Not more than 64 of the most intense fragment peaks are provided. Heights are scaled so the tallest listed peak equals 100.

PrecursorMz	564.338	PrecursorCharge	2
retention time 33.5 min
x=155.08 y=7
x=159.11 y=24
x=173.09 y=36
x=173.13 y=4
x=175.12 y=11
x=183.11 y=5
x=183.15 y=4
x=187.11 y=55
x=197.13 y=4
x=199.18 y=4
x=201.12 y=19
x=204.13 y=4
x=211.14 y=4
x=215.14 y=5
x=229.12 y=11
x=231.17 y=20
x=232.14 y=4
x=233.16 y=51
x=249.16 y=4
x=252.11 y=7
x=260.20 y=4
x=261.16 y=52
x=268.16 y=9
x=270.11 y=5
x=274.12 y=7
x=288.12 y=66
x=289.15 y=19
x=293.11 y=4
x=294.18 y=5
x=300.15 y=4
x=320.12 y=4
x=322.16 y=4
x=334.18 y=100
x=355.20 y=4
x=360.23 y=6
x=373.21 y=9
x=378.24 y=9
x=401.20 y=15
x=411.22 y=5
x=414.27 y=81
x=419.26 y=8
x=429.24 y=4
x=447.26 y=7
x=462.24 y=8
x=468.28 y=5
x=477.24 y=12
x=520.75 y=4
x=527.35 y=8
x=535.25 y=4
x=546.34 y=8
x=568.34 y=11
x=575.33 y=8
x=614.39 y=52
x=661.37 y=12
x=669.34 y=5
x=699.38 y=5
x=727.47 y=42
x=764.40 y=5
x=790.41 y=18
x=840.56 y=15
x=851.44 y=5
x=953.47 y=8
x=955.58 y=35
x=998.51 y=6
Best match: TADLISLPGIK 99%
Elemental formula: C51H90N12O16 | Calculated monoisotopic mass: 1126.6598 Da | Share of listed intensity explained: 40% | Bonds covered: 7 of 10 | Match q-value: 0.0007 | Precursor neutral mass: 1126.661 Da
Fragment ions: {"y2": 260.20, "y4": 414.27, "y5": 527.35, "y6": 614.39, "y7": 727.47, "y8": 840.56, "y9": 955.58, "b2": 173.09, "b3": 288.12, "b4": 401.20, "b2-H2O": 155.08, "b3-H2O": 270.11, "a4": 373.21, "LPG internal": 268.16, "ADL internal": 300.15, "SLPG internal": 355.20}

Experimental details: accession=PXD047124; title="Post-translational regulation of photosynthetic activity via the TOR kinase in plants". Species: Nicotiana benthamiana. Recorded for this sample: material: leaf; treatment: AZD-8055 (TOR inhibitor); dose: 10 µM. The enzyme used for digestion was trypsin. Fragmentation: HCD; instrument: Q Exactive.